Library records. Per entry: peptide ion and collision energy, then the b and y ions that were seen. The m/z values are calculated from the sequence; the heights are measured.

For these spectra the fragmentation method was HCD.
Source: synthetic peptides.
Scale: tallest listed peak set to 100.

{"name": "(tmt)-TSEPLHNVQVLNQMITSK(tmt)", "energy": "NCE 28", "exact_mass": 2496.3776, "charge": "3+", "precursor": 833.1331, "ms2": [[376.276, 23, "y1"], [447.748, 19, "b6²⁺"], [463.308, 19, "y2"], [504.769, 65, "b7²⁺"], [547.292, 12, "b3"], [554.303, 54, "b8²⁺"], [564.355, 54, "y3"], [618.333, 100, "b9²⁺"], [667.867, 96, "b10²⁺"], [677.440, 50, "y4"], [724.409, 42, "b11²⁺"], [757.429, 15, "b5"], [781.430, 31, "b12²⁺"], [808.480, 42, "y5"], [845.460, 62, "b13²⁺"], [870.985, 8, "y13²⁺"], [894.488, 12, "b6"], [910.980, 35, "b14²⁺"], [936.539, 19, "y6"], [967.522, 27, "b15²⁺"], [1018.046, 8, "b16²⁺"], [1050.582, 38, "y7"], [1107.600, 4, "b8"], [1163.666, 31, "y8"], [1262.734, 12, "y9"], [1390.793, 12, "y10"]]}

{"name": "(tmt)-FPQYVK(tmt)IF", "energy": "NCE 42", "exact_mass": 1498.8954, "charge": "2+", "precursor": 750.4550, "ms2": [[377.239, 100, "b1"], [474.291, 6, "b2"], [602.350, 23, "b3"], [611.373, 10, "b6²⁺"], [636.428, 38, "y3"], [667.915, 1, "b7²⁺"], [735.497, 17, "y4"], [765.413, 20, "b4"], [864.482, 10, "b5"], [898.560, 14, "y5"], [1026.619, 3, "y6"], [1123.671, 19, "y7"]]}

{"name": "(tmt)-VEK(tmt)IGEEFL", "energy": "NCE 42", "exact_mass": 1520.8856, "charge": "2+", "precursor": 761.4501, "ms2": [[132.102, 6, "y1"], [279.170, 16, "y2"], [329.239, 59, "b1"], [458.281, 81, "b2"], [464.815, 28, "b4²⁺"], [493.326, 32, "b5²⁺"], [557.847, 100, "b6²⁺"], [622.369, 93, "b7²⁺"], [695.903, 13, "b8²⁺"], [815.539, 9, "b3"], [985.645, 3, "b5"], [1064.619, 11, "y7"], [1114.687, 5, "b6"], [1193.661, 15, "y8"], [1243.730, 4, "b7"]]}

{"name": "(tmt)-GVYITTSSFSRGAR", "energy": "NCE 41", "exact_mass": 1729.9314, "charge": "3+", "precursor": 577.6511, "ms2": [[175.119, 35, "y1"], [230.143, 4, "y4²⁺"], [246.156, 2, "y2"], [273.659, 3, "y5²⁺"], [287.192, 19, "b1"], [303.178, 16, "y3"], [347.193, 4, "y6²⁺"], [386.260, 66, "b2"], [390.709, 3, "y7²⁺"], [434.225, 5, "y8²⁺"], [459.279, 1, "y4"], [484.749, 4, "y9²⁺"], [535.273, 7, "y10²⁺"], [546.311, 3, "y5"], [549.323, 100, "b3"], [591.815, 5, "y11²⁺"], [662.407, 27, "b4"], [673.347, 7, "y12²⁺"], [693.379, 2, "y6"], [714.888, 2, "b11²⁺"], [722.881, 2, "y13²⁺"], [743.399, 2, "b12²⁺"], [778.917, 4, "b13²⁺"], [780.411, 4, "y7"], [864.503, 2, "b6"], [867.443, 3, "y8"], [968.491, 2, "y9"], [1069.538, 3, "y10"]]}

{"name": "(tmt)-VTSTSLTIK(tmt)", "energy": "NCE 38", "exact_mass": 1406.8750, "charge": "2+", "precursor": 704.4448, "ms2": [[329.239, 84, "b1"], [376.276, 100, "y1"], [430.286, 35, "b2"], [489.360, 35, "y2"], [517.318, 20, "b3"], [590.407, 48, "y3"], [618.366, 25, "b4"], [703.492, 20, "y4"], [705.398, 42, "b5"], [790.524, 30, "y5"], [818.482, 29, "b6"], [891.571, 17, "y6"], [919.530, 41, "b7"], [978.603, 22, "y7"], [1032.614, 12, "b8"], [1079.651, 45, "y8"]]}

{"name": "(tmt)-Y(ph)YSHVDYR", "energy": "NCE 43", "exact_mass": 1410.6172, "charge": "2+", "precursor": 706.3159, "ms2": [[175.119, 52, "y1"], [338.182, 100, "y2"], [430.681, 6, "b4²⁺"], [453.209, 3, "y3"], [473.200, 23, "b1"], [537.728, 5, "b6²⁺"], [636.263, 5, "b2"], [689.337, 1, "y5"], [723.295, 7, "b3"], [860.354, 4, "b4"], [939.432, 2, "y7"], [959.423, 2, "b5"], [1074.449, 6, "b6"]]}

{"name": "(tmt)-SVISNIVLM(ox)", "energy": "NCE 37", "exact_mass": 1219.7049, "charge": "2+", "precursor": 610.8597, "ms2": [[166.053, 38, "y1"], [279.137, 31, "y2"], [317.202, 3, "b1"], [378.206, 1, "y3"], [416.271, 13, "b2"], [529.355, 15, "b3"], [616.387, 13, "b4"], [730.430, 100, "b5"], [843.514, 57, "b6"], [942.582, 22, "b7"], [1055.666, 2, "b8"]]}

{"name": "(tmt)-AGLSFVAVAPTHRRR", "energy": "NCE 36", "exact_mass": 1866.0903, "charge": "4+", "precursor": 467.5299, "ms2": [[120.081, 74, "imm(F)"], [175.119, 35, "y1"], [274.832, 2, "y6³⁺"], [301.207, 5, "b1"], [312.694, 2, "y4²⁺"], [331.220, 1, "y2"], [358.229, 16, "b2"], [411.744, 15, "y6²⁺"], [447.262, 28, "y7²⁺"], [471.313, 34, "b3"], [496.797, 42, "y8²⁺"], [532.315, 100, "y9²⁺"], [558.345, 82, "b4"], [581.849, 24, "y10²⁺"], [655.384, 3, "y11²⁺"], [705.413, 56, "b5"], [804.482, 7, "b6"], [875.519, 3, "b7"]]}